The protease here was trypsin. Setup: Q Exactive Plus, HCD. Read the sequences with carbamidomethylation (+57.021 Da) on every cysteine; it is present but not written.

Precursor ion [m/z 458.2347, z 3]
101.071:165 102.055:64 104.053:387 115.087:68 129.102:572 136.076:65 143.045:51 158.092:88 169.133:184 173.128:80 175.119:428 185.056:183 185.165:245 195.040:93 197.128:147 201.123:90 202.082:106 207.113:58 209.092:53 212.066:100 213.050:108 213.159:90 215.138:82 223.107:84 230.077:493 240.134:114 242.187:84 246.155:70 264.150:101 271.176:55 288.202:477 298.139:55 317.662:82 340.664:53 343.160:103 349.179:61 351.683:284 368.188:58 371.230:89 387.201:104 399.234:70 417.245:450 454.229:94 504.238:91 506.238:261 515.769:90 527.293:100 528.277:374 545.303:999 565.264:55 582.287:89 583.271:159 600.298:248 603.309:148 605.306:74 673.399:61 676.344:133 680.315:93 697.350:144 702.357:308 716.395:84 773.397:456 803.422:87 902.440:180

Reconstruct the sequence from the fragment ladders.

Since the precursor at m/z 458.2347 has charge 3+, its neutral mass is 1371.682 Da.

y ions read from the C-terminal end; the starting point is water plus a proton (19.018):
y1 175.119: +156.101 = R
y2 288.202: +113.083 = L/I
y3 417.245: +129.043 = E
y4 545.303: +128.058 = Q
y5 676.344: +131.041 = M
y6 773.397: +97.053 = P
y7 902.440: +129.043 = E
MH+ minus the last y ion: 470.25 = a gap, not read here

b series, read from the N-terminus, starting from a proton (1.007):
b2 230.077: +229.070 = a gap, perhaps D + N
b3 343.160: +113.083 = L/I
b5 600.298: +257.138 = a gap, perhaps E + K, or R + T
b6 697.350: +97.052 = P

The complement of y 902.440 lies 128.10 from b 343.160: K

Together the steps give {229.070}LKEPMQELR, with each open stretch written as its mass. Read L as L or I.

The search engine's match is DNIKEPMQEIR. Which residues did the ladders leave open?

- DN: calculated 229.070, observed 229.070
Calculated mass 1371.682 Da; observed 1371.682 Da.

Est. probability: 0.99
Explained peaks: 175.119 -> y1; 288.202 -> y2; 417.245 -> y3; 545.303 -> y4; 676.344 -> y5; 773.397 -> y6; 387.201 -> y6++; 902.440 -> y7; 515.769 -> y8++; 230.077 -> b2; 343.160 -> b3; 600.298 -> b5; 697.350 -> b6; 349.179 -> b6++; 158.092 -> y1-NH3; 271.176 -> y2-NH3; 399.234 -> y3-H2O; 527.293 -> y4-H2O; 528.277 -> y4-NH3; 264.150 -> y4-H2O++; 212.066 -> b2-H2O; 213.050 -> b2-NH3; 454.229 -> b4-NH3; 582.287 -> b5-H2O; 583.271 -> b5-NH3; 340.664 -> b6-NH3++; 202.082 -> a2; 242.187 -> internal IK; 371.230 -> internal IKE; 101.071 -> Imm-Q; 102.055 -> Imm-E; 104.053 -> Imm-M
Looks chimeric with: LSIVEEAR, 2+, precursor 458.76. Ions: 201.123 -> b2; 246.155 -> y2; 504.238 -> y4; 603.309 -> y5; 716.395 -> y6; 803.422 -> y7